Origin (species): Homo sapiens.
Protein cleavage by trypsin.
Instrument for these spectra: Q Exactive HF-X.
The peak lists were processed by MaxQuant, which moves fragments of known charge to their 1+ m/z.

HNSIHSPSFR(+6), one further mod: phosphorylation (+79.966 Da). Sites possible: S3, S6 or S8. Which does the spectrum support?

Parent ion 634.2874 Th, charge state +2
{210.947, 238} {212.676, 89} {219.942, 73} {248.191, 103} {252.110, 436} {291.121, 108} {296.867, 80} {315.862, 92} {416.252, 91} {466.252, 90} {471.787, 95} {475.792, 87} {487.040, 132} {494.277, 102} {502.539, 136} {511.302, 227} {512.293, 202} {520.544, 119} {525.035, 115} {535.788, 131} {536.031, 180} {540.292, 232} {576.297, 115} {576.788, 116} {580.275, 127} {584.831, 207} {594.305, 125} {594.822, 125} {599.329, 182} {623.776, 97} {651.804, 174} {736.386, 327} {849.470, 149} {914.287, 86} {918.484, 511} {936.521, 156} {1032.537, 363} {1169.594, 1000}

Agreement with y5 at 599.329, y6 at 736.386 and y7 at 849.470 is found for S3 but not for S6. On the basis of y4 at 512.293, y5 at 599.329 and y6 at 736.386, the site that fits is S3, not S8. Result: site S3, HNS(ph)IHSPSFR(+6).

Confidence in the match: 0.99
Peak annotations:
  512.293 y4
  599.329 y5 +S
  736.386 y6 +H
  849.470 y7 +I
  252.110 b2 +HN
  918.484 y8-98
  1032.537 y9-98